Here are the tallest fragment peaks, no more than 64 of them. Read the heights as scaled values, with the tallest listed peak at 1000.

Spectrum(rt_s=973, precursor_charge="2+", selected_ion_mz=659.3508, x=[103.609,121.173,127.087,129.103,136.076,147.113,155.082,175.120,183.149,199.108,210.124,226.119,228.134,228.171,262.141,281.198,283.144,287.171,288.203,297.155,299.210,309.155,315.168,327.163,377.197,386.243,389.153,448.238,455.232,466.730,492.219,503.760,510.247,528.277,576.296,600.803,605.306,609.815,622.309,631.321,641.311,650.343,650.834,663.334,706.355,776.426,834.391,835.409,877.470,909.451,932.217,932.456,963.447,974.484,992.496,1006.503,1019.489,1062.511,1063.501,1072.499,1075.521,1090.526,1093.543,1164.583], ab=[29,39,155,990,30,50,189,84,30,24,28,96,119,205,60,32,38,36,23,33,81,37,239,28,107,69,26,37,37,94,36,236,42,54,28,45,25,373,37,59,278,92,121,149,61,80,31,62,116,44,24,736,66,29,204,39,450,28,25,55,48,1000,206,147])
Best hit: VKASPETLDMAR, 99%
Chemical formula: C55H96N16O19S | Theoretical neutral mass: 1316.6758 Da | Explained intensity: 47% | Precursor neutral mass: 1316.687 Da | Residues whose order the peaks leave open: M10-A11
Peak annotations: y1 175.120, b2 228.171, b3-H2O 281.198, int. KAS 287.171, b3 299.210, y3 377.197, b4 386.243, y8^2 466.730, y4 492.219, y9^2 510.247, y11-H2O^2 600.803, y5 605.306, y11^2 609.815, precursor-H2O^2 650.343, precursor-NH3^2 650.834, y6 706.355, y7 835.409, y8 932.456, y9 1019.489, y10-H2O 1072.499, y10 1090.526

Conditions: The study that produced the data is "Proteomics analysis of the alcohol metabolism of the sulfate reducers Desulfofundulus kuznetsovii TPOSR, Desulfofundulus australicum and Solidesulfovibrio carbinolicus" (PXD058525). Experimental condition: material: cells; genotype: wild type; treatment: electron donor: methanol; dose: 20 mM; medium: sulfate basal medium with cobalt and vitamin B12; time: mid-exponential phase. Digestion protease: trypsin. Instrument: Orbitrap Exploris 480 (fragmentation by HCD).